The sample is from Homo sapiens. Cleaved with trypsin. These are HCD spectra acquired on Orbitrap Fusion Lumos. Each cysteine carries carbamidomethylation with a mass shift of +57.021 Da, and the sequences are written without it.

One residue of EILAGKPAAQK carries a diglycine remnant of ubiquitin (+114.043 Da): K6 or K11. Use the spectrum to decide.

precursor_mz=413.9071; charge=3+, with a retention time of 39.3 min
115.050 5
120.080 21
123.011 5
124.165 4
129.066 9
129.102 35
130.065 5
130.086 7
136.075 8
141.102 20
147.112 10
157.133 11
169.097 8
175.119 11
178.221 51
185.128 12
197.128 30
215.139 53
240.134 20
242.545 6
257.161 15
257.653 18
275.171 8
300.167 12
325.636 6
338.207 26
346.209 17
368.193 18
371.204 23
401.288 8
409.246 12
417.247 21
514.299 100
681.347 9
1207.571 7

The observation of y1 at 147.112, y5 2+ at 257.653 and y5 at 514.299 is consistent with K6 and inconsistent with K11. The site turns out to be K6: EILAGK[+114.0429]PAAQK.

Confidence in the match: near certain, 99%
Assignments: y1 (147.112), y2 (275.171), y3 (346.209), y4 (417.247), y5 (514.299), y5 2+ (257.653), y1-H2O (129.102), y1-NH3 (130.086), y2-H2O (257.161), b3-H2O (338.207), b4-H2O (409.246), a2 (215.139), int(AG) (129.066), int(PA-CO) (141.102), int(LA-CO) (157.133), int(PA) (169.097), int(LA) (185.128), int(PAA) (240.134), int(GK[+114.0429]) (300.167), int(PAAQ) (368.193), int(AGK[+114.0429]) (371.204)